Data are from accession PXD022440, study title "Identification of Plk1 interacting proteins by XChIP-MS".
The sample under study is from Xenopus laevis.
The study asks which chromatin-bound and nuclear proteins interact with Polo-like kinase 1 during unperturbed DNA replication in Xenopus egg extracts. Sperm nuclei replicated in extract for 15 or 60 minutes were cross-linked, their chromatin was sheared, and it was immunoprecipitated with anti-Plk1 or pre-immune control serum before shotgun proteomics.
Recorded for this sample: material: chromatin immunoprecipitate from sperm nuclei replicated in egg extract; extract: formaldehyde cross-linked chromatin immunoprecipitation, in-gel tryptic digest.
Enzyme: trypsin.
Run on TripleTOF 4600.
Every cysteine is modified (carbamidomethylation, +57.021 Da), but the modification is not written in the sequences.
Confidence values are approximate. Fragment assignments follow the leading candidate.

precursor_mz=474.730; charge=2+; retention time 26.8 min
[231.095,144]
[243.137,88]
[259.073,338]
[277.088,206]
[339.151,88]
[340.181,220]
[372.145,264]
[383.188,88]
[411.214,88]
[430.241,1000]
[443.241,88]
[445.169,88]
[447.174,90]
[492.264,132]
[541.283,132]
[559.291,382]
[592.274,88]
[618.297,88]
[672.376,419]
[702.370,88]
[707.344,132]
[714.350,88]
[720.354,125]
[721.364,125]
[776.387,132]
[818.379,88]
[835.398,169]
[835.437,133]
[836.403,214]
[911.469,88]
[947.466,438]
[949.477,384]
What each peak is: 430.241 -> y4; 559.291 -> y5; 672.376 -> y6; 277.088 -> b2; 541.283 -> y5-H2O; 259.073 -> b2-H2O
Shortlist:
- EM[+15.9949]IEPSAR - 90%
Mods: oxidation on M2
Chemical formula: C38H65N11O15S
Calculated monoisotopic mass: 947.4382 Da
Bond coverage: 3 of 7
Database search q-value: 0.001
Measured neutral mass: 947.445 Da
Order not shown by the fragments: E1-M2, P5-R8